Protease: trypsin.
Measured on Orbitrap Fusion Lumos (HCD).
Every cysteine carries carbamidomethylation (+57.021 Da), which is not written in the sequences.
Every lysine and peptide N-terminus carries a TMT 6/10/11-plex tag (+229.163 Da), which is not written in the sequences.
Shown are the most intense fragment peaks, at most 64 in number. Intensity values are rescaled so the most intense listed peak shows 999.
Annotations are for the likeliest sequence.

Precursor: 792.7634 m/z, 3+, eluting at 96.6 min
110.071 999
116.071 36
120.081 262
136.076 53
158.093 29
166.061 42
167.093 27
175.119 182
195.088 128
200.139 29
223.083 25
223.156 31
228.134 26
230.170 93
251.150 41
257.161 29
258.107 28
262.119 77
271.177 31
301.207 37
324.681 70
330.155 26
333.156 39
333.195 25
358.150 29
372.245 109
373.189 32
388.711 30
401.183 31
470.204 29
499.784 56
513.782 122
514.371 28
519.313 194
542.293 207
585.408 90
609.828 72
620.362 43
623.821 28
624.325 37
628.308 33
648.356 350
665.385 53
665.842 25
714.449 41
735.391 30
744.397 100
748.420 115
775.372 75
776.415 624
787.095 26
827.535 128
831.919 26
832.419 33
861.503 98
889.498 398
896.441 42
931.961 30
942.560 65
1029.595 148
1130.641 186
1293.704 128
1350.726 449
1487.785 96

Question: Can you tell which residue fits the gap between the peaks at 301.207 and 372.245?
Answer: The gap amounts to 71.038; the matching residue is alanine (A) at residue mass 71.037.

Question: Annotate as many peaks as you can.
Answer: y1 +R 175.119, y4 +LLL 514.371, y5 +A 585.408, y6 +E 714.449, y7 +L 827.535, y8 +D 942.560, y9 +S 1029.595, y10 +T 1130.641, y11 +Y 1293.704, y12 +G 1350.726, y13 +H 1487.785, y13 2+ 744.397, b1 +A 301.207, b2 +A 372.245, b3 +F 519.313, b4 +E 648.356, b5 +Q 776.415, b6 +L 889.498, b7 2+ +H 513.782, b8 2+ +G 542.293, b9 2+ +Y 623.821, b12 2+ +TSD 775.372, b13 2+ +L 831.919, b14 2+ +E 896.441, b15 2+ +A 931.961, y1-NH3 158.093, y2-NH3 271.177, y13-H2O 2+ 735.391, a4 620.362, a5 748.420, a6 861.503, prec-NH3 3+ 787.095, HG-CO internal 167.093, HG internal 195.088, LH-CO internal 223.156, LH internal 251.150, EQ internal 258.107, HGY internal 358.150, immonium H 110.071, immonium F 120.081, immonium Y 136.076, whole tag 230.170, b9 2+ isotope 624.325, b13 2+ isotope 832.419

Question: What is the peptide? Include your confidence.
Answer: {"AAFEQLHGYTSDLEALLLR": "99%"}

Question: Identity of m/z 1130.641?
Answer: mz=1130.641; ion=y10; description=the last 10 residues (TSDLEALLLR), charge 1+

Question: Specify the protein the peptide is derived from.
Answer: tRNA (cytidine/uridine-2'-O-)-methyltransferase TrmJ (trmJ, Q31MT7), residues 174 to 192 (shared; other genes: 1).